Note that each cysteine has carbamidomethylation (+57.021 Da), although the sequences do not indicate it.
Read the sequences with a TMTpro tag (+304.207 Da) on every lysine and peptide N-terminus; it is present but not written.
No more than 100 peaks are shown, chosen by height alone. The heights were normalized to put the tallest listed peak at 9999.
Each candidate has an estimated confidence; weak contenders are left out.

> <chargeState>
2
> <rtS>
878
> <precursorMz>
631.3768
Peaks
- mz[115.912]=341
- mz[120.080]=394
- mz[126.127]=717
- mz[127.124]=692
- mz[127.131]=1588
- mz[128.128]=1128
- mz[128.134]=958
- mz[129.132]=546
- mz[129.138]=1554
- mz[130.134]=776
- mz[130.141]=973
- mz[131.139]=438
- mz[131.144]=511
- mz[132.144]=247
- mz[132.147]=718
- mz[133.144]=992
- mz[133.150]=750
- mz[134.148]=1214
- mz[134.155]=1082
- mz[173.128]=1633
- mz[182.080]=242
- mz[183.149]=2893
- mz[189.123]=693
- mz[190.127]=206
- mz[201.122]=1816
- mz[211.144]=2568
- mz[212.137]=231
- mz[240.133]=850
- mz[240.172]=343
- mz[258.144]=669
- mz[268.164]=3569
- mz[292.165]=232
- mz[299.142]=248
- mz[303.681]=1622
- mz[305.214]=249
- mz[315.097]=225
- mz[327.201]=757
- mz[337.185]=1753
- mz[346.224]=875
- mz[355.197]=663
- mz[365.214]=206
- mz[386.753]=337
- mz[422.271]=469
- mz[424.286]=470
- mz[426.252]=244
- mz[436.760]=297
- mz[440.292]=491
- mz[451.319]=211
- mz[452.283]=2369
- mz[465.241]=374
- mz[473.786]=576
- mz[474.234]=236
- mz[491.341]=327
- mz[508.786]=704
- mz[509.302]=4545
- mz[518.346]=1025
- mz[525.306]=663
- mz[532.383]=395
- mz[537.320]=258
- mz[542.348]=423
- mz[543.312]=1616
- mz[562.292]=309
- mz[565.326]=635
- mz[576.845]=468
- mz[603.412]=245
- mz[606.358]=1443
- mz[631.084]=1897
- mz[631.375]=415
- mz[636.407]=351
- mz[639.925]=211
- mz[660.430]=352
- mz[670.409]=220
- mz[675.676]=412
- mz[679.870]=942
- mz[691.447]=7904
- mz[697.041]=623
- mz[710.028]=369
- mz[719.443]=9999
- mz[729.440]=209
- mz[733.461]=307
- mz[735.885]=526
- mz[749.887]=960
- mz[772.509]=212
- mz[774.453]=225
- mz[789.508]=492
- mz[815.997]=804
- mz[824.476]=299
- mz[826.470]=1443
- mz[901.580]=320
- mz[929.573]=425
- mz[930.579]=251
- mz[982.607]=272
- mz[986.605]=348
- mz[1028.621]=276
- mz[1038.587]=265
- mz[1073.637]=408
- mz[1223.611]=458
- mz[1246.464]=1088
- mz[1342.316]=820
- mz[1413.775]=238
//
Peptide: FGPIPLGSLG, almost certain, 99%
Bond coverage: 7 of 9 | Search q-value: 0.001 | Protein: NADH dehydrogenase [ubiquinone] 1 alpha subcomplex subunit 9, mitochondrial (NDUFA9, Q16795) | Position in protein: 223-232 | Protein's organism: Homo sapiens | Termini: one end was not made by the enzyme | Stretches of unproven order: P5-L6, L9-G10
Peaks accounted for: 120.080 imm F, 126.127 reporter, 127.124 reporter, 127.131 reporter, 128.128 reporter, 128.134 reporter, 129.132 reporter, 129.138 reporter, 130.134 reporter, 130.141 reporter, 131.139 reporter, 131.144 reporter, 132.144 reporter, 132.147 reporter, 133.144 reporter, 133.150 reporter, 134.148 reporter, 134.155 reporter, 189.123 y2, 190.127 y2 M+1, 258.144 y3-H2O, 268.164 internal-GPI, 305.214 whole tag, 355.197 internal-PLGS, 424.286 a1, 452.283 b1, 509.302 b2, 525.306 y6-H2O, 543.312 y6, 606.358 b3, 631.375 precursor++, 691.447 a4, 719.443 b4, 901.580 a6, 929.573 b6, 930.579 b6 M+1, 986.605 b7, 1073.637 b8

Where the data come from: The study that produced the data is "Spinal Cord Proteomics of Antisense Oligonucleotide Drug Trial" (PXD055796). Material from Homo sapiens was analysed. Recorded for this sample: run type: fraction series; material: spinal cord tissue; extract: high-pH reversed-phase peptide fraction; fraction: 25. The peptides come from proteins digested with trypsin. Fragmentation: HCD; instrument: Orbitrap Astral.